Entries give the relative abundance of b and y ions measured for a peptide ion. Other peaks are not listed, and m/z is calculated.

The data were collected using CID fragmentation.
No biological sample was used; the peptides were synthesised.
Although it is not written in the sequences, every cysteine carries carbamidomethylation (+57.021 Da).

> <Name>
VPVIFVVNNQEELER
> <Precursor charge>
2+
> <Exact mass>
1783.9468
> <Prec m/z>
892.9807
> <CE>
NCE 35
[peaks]
296.1969=30 (b3);
304.1616=40 (y2);
409.2809=100 (b4);
417.2456=100 (y3);
459.2198=50 (y7++);
546.2882=150 (y4);
556.3494=350 (b5);
615.3097=20 (y10++);
655.4178=519 (b6);
675.3308=140 (y5);
688.8439=40 (y11++);
745.3859=60 (y12++);
754.4861=260 (b7);
794.9201=10 (y13++);
803.3893=130 (y6);
843.4465=140 (y14++);
868.5291=140 (b8);
917.4323=300 (y7);
982.5720=60 (b9);
1031.4752=889 (y8);
1110.6306=90 (b10);
1130.5437=999 (y9);
1229.6121=579 (y10);
1239.6732=130 (b11);
1368.7158=80 (b12);
1376.6804=589 (y11);
1481.7998=60 (b13);
1489.7645=170 (y12);
1588.8330=50 (y13);
1610.8424=80 (b14)
$$$$

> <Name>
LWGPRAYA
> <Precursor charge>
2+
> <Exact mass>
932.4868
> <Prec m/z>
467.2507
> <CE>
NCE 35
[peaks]
240.6319=10 (y4++);
253.1183=10 (y2);
300.1707=460 (b2);
357.1921=40 (b3);
410.7086=100 (y7++);
422.7269=320 (b7++);
577.3093=70 (y5);
634.3307=999 (y6);
681.3831=20 (b6);
820.4100=30 (y7);
844.4464=30 (b7)
$$$$

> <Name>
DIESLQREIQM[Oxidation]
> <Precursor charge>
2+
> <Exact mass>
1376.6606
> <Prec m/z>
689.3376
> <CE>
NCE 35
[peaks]
229.1183=30 (b2);
294.1118=260 (y2);
358.1609=40 (b3);
407.1959=90 (y3);
445.1929=40 (b4);
486.2433=20 (b8++);
510.7608=20 (y8++);
536.2385=70 (y4);
542.7853=40 (b9++);
558.2770=80 (b5);
575.2820=110 (y9++);
606.8146=120 (b10++);
631.8241=40 (y10++);
820.3982=340 (y6);
842.4366=140 (b7);
933.4822=70 (y7);
971.4792=220 (b8);
1020.5143=130 (y8);
1084.5634=999 (b9);
1149.5569=30 (y9);
1212.6219=460 (b10)
$$$$